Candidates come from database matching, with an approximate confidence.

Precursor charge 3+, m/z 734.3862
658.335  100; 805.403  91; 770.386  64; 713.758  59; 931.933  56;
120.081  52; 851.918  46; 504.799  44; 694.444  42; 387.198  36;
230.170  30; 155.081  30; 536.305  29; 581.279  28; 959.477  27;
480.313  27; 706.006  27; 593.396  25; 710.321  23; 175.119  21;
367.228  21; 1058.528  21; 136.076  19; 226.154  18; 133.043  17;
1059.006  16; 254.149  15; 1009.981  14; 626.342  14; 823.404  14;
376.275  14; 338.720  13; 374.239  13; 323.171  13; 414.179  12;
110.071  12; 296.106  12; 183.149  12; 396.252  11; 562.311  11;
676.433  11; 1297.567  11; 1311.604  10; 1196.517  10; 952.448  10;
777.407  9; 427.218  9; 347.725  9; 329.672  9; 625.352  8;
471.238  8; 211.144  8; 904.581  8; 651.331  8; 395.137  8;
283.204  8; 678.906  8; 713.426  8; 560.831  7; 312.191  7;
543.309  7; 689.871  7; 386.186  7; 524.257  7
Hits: {"(tmt)-HIITPLTDEELEGHPDR": 0.99}
Modified residues: a TMT 6/10/11-plex tag on the N-terminus | Calculated monoisotopic mass: 2200.1327 Da | Explained intensity: 30% | Backbone bonds with an ion: 15 of 16 | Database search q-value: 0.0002 | Source protein: Glutamate synthase (DQK91_01375, A0A6P1ZLE9) | Residues: 257-273 | Taxon: Oceanidesulfovibrio marinus
Fragment annotation: H immonium (110.071), y(1) (175.119), intact tag (230.170), int. ITP (312.191), b(4)-H2O++ (338.720), b(4)++ (347.725), b(1) (367.228), y(3) (387.198), b(5)++ (396.252), int. PLTD (427.218), b(2) (480.313), y(4) (524.257), b(8)++ (560.831), y(5) (581.279), b(3) (593.396), b(9)++ (625.352), b(4)-H2O (676.433), b(10)++ (689.871), b(4) (694.444), y(6) (710.321), y(7) (823.404), b(6) (904.581), y(8) (952.448), y(10) (1196.517), y(11) (1297.567)

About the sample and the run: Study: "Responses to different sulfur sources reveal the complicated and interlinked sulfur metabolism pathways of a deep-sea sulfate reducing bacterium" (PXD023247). Derived from Oceanidesulfovibrio marinus. Conditions of this sample: run type: fraction series; strain: CS1; material: cells. The protease here was trypsin. Instrument used: Q Exactive Plus. Fragmentation used: HCD.